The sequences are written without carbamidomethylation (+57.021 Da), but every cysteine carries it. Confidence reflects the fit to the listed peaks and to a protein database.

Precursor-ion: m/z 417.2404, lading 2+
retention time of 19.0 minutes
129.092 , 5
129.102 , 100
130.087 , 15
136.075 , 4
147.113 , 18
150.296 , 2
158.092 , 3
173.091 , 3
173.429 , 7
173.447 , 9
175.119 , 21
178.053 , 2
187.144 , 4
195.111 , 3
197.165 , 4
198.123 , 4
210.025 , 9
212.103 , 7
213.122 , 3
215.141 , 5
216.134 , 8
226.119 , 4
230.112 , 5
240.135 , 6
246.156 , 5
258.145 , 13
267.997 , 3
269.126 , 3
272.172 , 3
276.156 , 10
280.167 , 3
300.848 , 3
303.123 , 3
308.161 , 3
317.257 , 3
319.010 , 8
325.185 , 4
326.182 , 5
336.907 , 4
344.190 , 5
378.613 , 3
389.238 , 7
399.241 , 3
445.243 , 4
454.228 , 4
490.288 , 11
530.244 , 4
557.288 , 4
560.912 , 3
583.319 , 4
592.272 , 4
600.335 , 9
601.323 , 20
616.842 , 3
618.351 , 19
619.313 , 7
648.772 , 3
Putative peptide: SKQTLEK
Match confidence: 99%
PTMs: none; Formula: C35H64N10O13; Intensity explained: 56%; Cleavages seen: 5 of 6; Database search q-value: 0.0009; From protein: Myosin-11 (Myh11, O08638); Measured neutral mass: 832.466 Da; Order taken from the database: S1-K2
Fragment ions:
ion	m/z
y1-H2O	129.102
y5-NH3	601.323
y5	618.351
y1	147.113
y1-NH3	130.087
y2-H2O	258.145
y4	490.288
y2	276.156
y5-H2O	600.335
b2	216.134
y3	389.238
b3	344.190
b3-H2O	326.182
b4	445.243
b2-H2O	198.123

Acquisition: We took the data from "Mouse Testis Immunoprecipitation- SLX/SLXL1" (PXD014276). The sample was sourced from Mus musculus. Sample conditions: material: testis lysate; treatment: SLX/SLXL1 antibody immunoprecipitation. Digestion: trypsin. The technique used to fragment the peptides was HCD.